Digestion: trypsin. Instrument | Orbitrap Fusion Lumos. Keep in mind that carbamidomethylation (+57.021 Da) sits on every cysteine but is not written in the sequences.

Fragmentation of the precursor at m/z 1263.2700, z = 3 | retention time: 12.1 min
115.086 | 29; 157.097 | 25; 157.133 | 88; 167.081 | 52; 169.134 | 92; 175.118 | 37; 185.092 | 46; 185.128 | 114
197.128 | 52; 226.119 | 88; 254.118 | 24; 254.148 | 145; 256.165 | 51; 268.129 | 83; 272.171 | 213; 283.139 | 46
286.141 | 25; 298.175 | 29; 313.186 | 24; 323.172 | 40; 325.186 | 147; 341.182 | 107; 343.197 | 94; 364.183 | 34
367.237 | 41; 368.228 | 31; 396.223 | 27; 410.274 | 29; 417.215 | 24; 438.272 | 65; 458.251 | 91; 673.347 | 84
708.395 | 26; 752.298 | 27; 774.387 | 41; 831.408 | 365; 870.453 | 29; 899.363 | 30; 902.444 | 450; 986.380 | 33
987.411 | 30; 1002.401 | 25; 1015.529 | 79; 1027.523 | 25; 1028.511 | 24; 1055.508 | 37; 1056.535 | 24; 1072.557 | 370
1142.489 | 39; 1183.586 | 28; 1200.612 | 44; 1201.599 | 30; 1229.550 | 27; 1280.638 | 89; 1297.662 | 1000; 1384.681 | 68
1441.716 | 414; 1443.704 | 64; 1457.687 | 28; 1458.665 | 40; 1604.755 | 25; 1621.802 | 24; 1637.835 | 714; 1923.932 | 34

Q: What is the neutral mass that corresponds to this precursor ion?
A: Subtract 1.00728 from the m/z and multiply the result by 3: 3786.788 Da.

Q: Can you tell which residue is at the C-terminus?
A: Arginine, R.

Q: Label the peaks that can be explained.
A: y1 175.118, y2 272.171, y3 458.251, y5 673.347, y6 774.387, y7 831.408, y8 902.444, y9 1015.529, y10 1072.557, y11 1200.612, y12 1297.662, y13 1384.681, y14 1441.716, y16 1637.835, b2 185.128, b3 256.165, b4 343.197, b10 1055.508, y11-NH3 1183.586, y12-NH3 1280.638, b4-H2O 325.186, b5-H2O 438.272, a2 157.133, a10 1027.523, VG internal 157.097, SP-H2O internal 167.081, PV-CO internal 169.134, SP internal 185.092, PV internal 197.128, PQ internal 226.119, PVG internal 254.148, PST-H2O internal 268.129, PQG internal 283.139, PST internal 286.141, TPV internal 298.175, PVGS internal 341.182, SIY internal 364.183, PQGL internal 396.223

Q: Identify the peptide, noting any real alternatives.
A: ALASIYSPDHSSNNFSSSPSTPVGSPQGLAGTSQWPR
Probability correct: 99%